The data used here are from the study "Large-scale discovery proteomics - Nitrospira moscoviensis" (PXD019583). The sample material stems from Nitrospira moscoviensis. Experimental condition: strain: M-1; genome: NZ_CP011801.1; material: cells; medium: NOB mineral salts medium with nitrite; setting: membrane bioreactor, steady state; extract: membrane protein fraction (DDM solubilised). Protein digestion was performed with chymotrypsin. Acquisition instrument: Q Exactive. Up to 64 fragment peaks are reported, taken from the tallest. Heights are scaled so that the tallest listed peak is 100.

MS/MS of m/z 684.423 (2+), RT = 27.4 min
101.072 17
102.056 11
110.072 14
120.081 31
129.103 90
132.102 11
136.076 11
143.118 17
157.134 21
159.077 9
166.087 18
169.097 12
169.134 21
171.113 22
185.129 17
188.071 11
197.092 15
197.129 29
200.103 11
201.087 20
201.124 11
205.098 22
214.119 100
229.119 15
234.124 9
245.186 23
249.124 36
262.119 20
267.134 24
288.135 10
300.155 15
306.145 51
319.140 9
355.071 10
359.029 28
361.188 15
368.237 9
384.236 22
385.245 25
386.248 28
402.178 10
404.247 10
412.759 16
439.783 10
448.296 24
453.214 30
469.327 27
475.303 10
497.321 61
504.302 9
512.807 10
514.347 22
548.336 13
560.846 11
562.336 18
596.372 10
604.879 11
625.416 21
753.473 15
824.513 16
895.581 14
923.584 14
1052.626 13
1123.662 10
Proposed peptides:
* RVQIKQAVEALL [0.99]
PTMs: none
Formula: C61H110N18O17
Matched intensity: 25%
From protein: Large ribosomal subunit protein uL23 (rplW, A0A0K2G9I7)
Protein positions: 38-49
Observed mass: 1366.831 Da
Termini: one end was not made by the enzyme
Order not shown by the fragments: R1-Q3
Peaks accounted for: 497.321 -> b4; 469.327 -> a4; 245.186 -> y2; 384.236 -> b3; 625.416 -> b5; 562.336 -> b10++; 101.072 -> imm Q; 412.759 -> b7++; 824.513 -> b7; 753.473 -> b6; 895.581 -> a8; 923.584 -> b8; 1052.626 -> b9; 102.056 -> imm E; 132.102 -> y1; 1123.662 -> b10; 404.247 -> b7-NH3++; 368.237 -> b6-H2O++